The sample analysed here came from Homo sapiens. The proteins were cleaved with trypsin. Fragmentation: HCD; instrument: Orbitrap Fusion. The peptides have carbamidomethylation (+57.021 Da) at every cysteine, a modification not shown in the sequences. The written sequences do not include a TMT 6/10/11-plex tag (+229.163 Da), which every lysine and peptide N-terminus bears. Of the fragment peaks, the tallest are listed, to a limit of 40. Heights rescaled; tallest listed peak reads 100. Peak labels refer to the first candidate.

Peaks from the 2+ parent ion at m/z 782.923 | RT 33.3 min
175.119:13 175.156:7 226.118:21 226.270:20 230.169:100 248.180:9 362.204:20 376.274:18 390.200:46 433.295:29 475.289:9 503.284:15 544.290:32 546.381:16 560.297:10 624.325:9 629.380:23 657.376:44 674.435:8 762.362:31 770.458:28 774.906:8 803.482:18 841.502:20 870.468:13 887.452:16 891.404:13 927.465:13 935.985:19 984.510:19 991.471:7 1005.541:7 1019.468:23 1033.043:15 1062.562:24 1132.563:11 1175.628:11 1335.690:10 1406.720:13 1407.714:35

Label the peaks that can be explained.
230.169 = whole tag; 362.204 = a1; 376.274 = y1; 390.200 = b1; 433.295 = y2; 475.289 = a2; 503.284 = b2; 546.381 = y3; 560.297 = b3; 674.435 = y4; 762.362 = b5; 803.482 = y5; 891.404 = b6; 991.471 = a7; 1005.541 = y7; 1019.468 = b7; 1062.562 = y8; 1132.563 = b8; 1175.628 = y9

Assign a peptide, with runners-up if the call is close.
  CIGSDEQLGK 99%

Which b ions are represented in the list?
b1, b2, b3, b5, b6, b7 and b8.

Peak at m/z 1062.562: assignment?
Peak at m/z 1062.562, assigned y8: the last 8 residues (GSDEQLGK), charge 1+.

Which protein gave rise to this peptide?
eIF-2-alpha kinase GCN2 (EIF2AK4, Q9P2K8), residues 285 to 294.